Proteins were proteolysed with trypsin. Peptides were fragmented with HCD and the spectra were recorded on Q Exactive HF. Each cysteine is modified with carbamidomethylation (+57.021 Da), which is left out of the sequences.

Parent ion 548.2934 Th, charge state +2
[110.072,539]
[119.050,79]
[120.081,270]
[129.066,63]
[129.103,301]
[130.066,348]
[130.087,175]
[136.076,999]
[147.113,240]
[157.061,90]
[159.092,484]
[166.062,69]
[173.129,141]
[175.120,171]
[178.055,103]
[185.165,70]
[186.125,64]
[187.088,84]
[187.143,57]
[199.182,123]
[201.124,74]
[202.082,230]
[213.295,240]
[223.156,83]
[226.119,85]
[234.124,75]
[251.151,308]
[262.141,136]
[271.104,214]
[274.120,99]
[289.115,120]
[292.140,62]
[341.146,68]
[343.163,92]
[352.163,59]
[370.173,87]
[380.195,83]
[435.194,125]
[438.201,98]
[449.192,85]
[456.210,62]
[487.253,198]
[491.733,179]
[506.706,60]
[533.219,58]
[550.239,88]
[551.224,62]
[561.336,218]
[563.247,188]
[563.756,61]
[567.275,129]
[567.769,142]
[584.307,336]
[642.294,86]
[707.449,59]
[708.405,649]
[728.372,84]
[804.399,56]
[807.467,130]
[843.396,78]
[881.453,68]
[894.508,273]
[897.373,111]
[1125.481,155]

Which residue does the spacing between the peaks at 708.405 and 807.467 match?
The match is valine (V): gap 99.062, residue mass 99.068.

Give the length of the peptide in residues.
Length: 10 residues.

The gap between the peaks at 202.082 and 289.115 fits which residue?
Gap of 87.033 observed, consistent with residue mass 87.032 for serine (S).

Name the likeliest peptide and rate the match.
SNSVFSVISR
P(correct): 99%

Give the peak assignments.
y6: 708.405
y8: 894.508
F immonium: 120.081
b2: 202.082
y5: 561.336
b3-H2O: 271.104
y1: 175.120
y7: 807.467
b3: 289.115
b4-H2O: 370.173